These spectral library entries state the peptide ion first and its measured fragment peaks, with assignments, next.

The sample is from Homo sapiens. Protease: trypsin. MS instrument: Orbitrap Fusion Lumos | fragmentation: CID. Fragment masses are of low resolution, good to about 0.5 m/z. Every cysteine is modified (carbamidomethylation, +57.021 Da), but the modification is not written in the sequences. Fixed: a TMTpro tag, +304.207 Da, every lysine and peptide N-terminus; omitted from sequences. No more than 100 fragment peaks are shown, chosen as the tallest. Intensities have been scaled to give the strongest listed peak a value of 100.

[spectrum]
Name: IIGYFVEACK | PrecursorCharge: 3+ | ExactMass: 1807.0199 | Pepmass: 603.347
"mass","Abundance","ion"
"563.61","100","b7 2+"
"611.27","33","y2"
"499.21","28","b6 2+"
"451.28","23","y1"
"682.26","11","y3"
"898.44","10","b5"
"592.11","9",""
"679.38","9","b9 2+"
"594.28","9","y2-NH3"
"323.45","9",""
"473.36","7",""
"585.37","7",""
"751.27","7",""
"566.96","7",""
"341.70","7","y3 2+"
"997.68","7",""
"634.12","6",""
"449.74","6","b5 2+"
"406.26","5","y4 2+"
"306.26","5",""
"587.77","5",""
"811.34","5","y4"
"489.16","5",""
"530.27","5",""
"499.91","4",""
"455.70","4","y5 2+"
"1126.62","4","b7"
"490.15","3",""
"945.26","3",""
"418.23","3","b1"
"863.36","3",""
"559.32","3",""
"749.46","3",""
"375.26","3",""
"612.33","3","y2 13C"
"597.42","3",""
"521.89","3",""
"1197.56","3","b8"
"397.32","3",""
"376.16","3",""
"300.17","2",""
"588.40","2","b3"
"645.36","2",""
"452.22","2","y1 13C"
"565.03","2",""
"450.39","2",""
"589.43","2",""
"569.98","2",""
"521.13","2",""
"1042.35","2",""
"591.22","2",""
"752.28","2",""
"575.35","2",""
"529.23","2",""
"899.48","2","b5 13C"
"538.33","2",""
"1041.42","2",""
"290.22","2",""
"666.79","2",""
"576.43","2",""
"546.78","2",""
"531.30","2",""
"432.42","2",""
"573.37","2",""
"579.44","2",""
"553.24","2",""
"586.75","2",""
"532.20","2",""
"581.14","1",""
"476.14","1",""
"864.31","1",""
"297.34","1",""
"759.73","1",""
"464.10","1",""
"229.05","1",""
"683.29","1","y3 13C"
"709.12","1",""
"566.28","1",""
"262.06","1",""
"610.21","1",""
"502.18","1",""
"574.09","1",""
"549.39","1",""
"446.98","1",""
"497.52","1",""
"388.26","1",""
"593.03","1",""
"548.21","1",""
"343.02","1",""
"946.43","1",""
"767.91","1",""
"622.36","1",""
"545.03","1",""
"681.23","1",""
"305.25","1",""
"419.23","1","b1 13C"
Chance of being right: 0.99

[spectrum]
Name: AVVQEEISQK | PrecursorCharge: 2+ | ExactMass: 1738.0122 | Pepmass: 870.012
"mass","Abundance","ion"
"1583.81","100",""
"1581.77","75",""
"1073.67","65","b7"
"666.29","65","y3"
"960.50","51","b6"
"1264.64","51","y8"
"475.23","47","b2"
"861.30","40","p-H2O 2+"
"376.24","38","b1"
"451.25","37","y1"
"574.26","34","b3"
"1363.70","33","y9"
"1165.58","33","y7"
"1579.78","28",""
"1580.71","28",""
"779.42","28","y4"
"1037.59","27","y6"
"831.35","26","b5"
"702.38","23","b4"
"908.44","23","y5"
"1509.77","21",""
"1288.59","21","b9"
"1584.96","20",""
"1582.77","19",""
"1270.62","17","b9-H2O"
"1160.54","17","b8"
"579.23","17","y2"
"1578.79","15",""
"1148.52","9","y7-NH3"
"847.17","8",""
"1563.78","8",""
"1434.74","8",""
"375.58","7",""
"667.25","7","y3 13C"
"562.41","6",""
"305.36","6",""
"1166.41","6","y7 13C"
"348.14","6","a1"
"1566.77","6",""
"1289.47","5","b9 13C"
"852.39","5",""
"561.63","5",""
"1507.98","5",""
"1265.70","5","y8 13C"
"1107.61","5",""
"575.19","5","b3 13C"
"475.87","5",""
"1565.91","5",""
"1019.54","4","y6-H2O"
"1364.68","4","y9 13C"
"573.47","4",""
"1177.61","4",""
"703.56","4","b4 13C"
"1290.67","4",""
"388.34","4",""
"855.26","4",""
"890.27","4",""
"832.32","4","b5 13C"
"755.12","4",""
"1561.81","4",""
"1149.28","3",""
"1266.56","3",""
"447.29","3","a2"
"1147.60","3","y7-H2O"
"959.65","3",""
"1611.86","3",""
"839.57","3",""
"717.91","3",""
"508.62","3",""
"1306.68","3",""
"1510.53","3",""
"1586.36","3",""
"474.31","3",""
"836.82","3",""
"764.21","3",""
"780.38","2","y4 13C"
"1417.58","2",""
"1511.66","2",""
"820.12","2",""
"1045.55","2","a7"
"1271.42","2","b9-H2O 13C"
"665.47","2",""
"1225.49","2",""
"1352.70","2",""
"813.30","2",""
"762.61","2",""
"1339.91","2",""
"1217.44","2",""
"838.64","2",""
"1038.52","2","y6 13C"
"1142.39","2",""
"830.34","2",""
"932.64","2",""
"1491.73","2",""
"563.26","2",""
"1159.67","2",""
"648.28","2","y3-H2O"
"1133.35","2",""
"746.58","2",""
"947.72","2",""
Chance of being right: 0.99

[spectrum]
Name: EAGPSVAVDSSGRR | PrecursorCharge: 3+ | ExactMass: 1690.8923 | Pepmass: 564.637
"mass","Abundance","ion"
"769.00","100",""
"767.41","52",""
"759.55","33","b13 2+"
"281.66","29","y5 2+ or b3 2+"
"414.24","19","y13-H2O 3+ or b6-H2O 2+"
"558.43","19","p-H2O 3+"
"1130.50","16","y11 or b9"
"629.82","15","y13 2+"
"660.15","10","y6-NH3"
"546.24","10",""
"451.20","9",""
"728.23","9","b5-H2O"
"544.31","7",""
"550.16","7",""
"731.86","7",""
"406.20","6","a1"
"458.60","6",""
"364.53","6",""
"548.62","6",""
"555.82","6",""
"434.23","6","b1"
"388.13","6","y3"
"552.72","6",""
"677.12","5",""
"1131.75","5",""
"554.33","5",""
"781.47","4",""
"335.21","4",""
"557.63","4",""
"830.39","4",""
"757.87","4",""
"782.93","4",""
"230.22","4",""
"746.27","3","b5"
"505.14","3","b2"
"528.41","3",""
"916.15","3",""
"718.35","3","a5"
"559.16","3",""
"760.74","3",""
"424.33","3","y8 2+"
"305.18","3",""
"717.09","3",""
"400.05","3",""
"615.66","3",""
"723.25","3",""
"373.53","3",""
"371.16","3","y3-NH3"
"545.24","3",""
"680.89","3",""
"555.21","3",""
"642.52","2",""
"972.23","2",""
"473.67","2","y9 2+"
"282.36","2",""
"845.21","2",""
"535.94","2",""
"520.55","2",""
"521.41","2",""
"975.63","2",""
"542.74","2",""
"916.95","2",""
"661.12","2","y6-NH3 13C"
"272.56","2",""
"973.36","2",""
"475.29","2",""
"175.08","2",""
"529.39","2",""
"273.18","2",""
"531.19","2",""
"415.13","2",""
"551.14","2",""
"459.24","2",""
"745.42","2",""
"846.48","2",""
"322.24","2",""
"503.01","2",""
"502.36","2",""
"365.25","2",""
"388.95","2","y3 13C"
"634.70","2",""
"457.94","2",""
"359.45","2",""
"532.96","2",""
"827.21","1",""
"429.96","1",""
"750.75","1",""
"547.61","1",""
"727.28","1",""
"549.34","1",""
"409.13","1",""
"355.05","1",""
"507.87","1",""
"504.03","1",""
"736.24","1",""
"452.02","1",""
"761.42","1",""
"774.02","1",""
"249.23","1",""
"538.72","1",""
Chance of being right: 0.99

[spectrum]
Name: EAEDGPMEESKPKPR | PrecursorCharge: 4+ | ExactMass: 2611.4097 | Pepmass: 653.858
"mass","Abundance","ion"
"819.70","100",""
"622.19","71","y11 3+"
"749.32","18","b4"
"813.47","7",""
"932.82","6","y11 2+"
"483.99","5",""
"441.09","5",""
"750.47","4","b4 13C"
"603.69","4",""
"854.09","4",""
"828.62","4",""
"602.99","4",""
"401.29","4","y4 2+"
"855.10","4",""
"533.35","4",""
"727.01","3",""
"829.57","3",""
"1151.57","3",""
"774.31","3",""
"903.91","3",""
"623.40","3",""
"814.55","3",""
"795.28","2",""
"781.12","2",""
"855.96","2",""
"634.28","2","b3"
"725.56","2","y7 2+"
"1150.18","2",""
"806.28","2","b5"
"660.87","2",""
"648.16","2",""
"1149.50","2",""
"1152.46","2",""
"505.23","2",""
"748.37","2",""
"616.22","2",""
"583.95","2",""
"823.04","1",""
"434.15","1",""
"807.31","1",""
"604.42","1",""
"644.74","1",""
"821.49","1",""
"775.31","1",""
"906.50","1",""
"818.01","1",""
"548.15","1",""
"1089.93","1",""
"1163.56","1",""
"790.07","1",""
"727.85","1",""
"1154.48","1",""
"759.84","1",""
"635.17","1","b3 13C"
Chance of being right: 0.99

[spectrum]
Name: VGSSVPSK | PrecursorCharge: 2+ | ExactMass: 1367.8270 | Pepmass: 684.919
"mass","Abundance","ion"
"635.28","100","y3 or b4"
"652.73","74",""
"734.36","49","y4"
"1213.55","30",""
"965.42","27","y7"
"404.27","23","b1"
"1211.44","19",""
"716.23","17","b5-H2O or y4-H2O"
"675.69","16","p-H2O 2+"
"1209.65","11",""
"1139.56","9",""
"617.22","8","b4-H2O"
"676.38","8",""
"376.35","8","a1"
"1210.51","7",""
"1208.67","7",""
"636.60","6",""
"666.67","6",""
"668.52","6",""
"1214.70","5",""
"735.25","5","y4 13C"
"706.25","5",""
"821.53","5","y5"
"451.08","5",""
"635.94","5",""
"918.59","5",""
"1212.22","4",""
"733.59","4",""
"634.25","4",""
"305.10","4",""
"947.29","3",""
"653.48","3",""
"638.91","3",""
"548.14","3","b3"
"609.80","3",""
"538.33","3","y2"
"964.79","3",""
"606.90","3",""
"1064.34","2",""
"1242.08","2",""
"1148.23","2",""
"882.36","2",""
"630.94","2",""
"1138.55","2",""
"846.33","2",""
"599.31","2",""
"553.41","2",""
"704.52","2",""
"1122.49","2",""
"530.46","2",""
"533.32","2",""
"1215.54","2",""
"665.99","2",""
"618.28","2",""
"1237.68","2",""
"608.47","2",""
"670.69","2",""
"854.52","2",""
"614.66","2",""
"578.45","2",""
"890.45","2",""
"873.74","2",""
"753.31","2",""
"939.30","2",""
"583.74","1",""
"1154.36","1",""
"967.66","1",""
"1144.50","1",""
"461.78","1",""
"860.65","1",""
"452.16","1",""
"564.62","1",""
"461.07","1",""
"1137.49","1",""
"520.17","1",""
"949.32","1",""
"746.25","1",""
"1193.63","1",""
"707.71","1",""
"575.30","1",""
"649.71","1",""
"948.16","1",""
Chance of being right: 0.99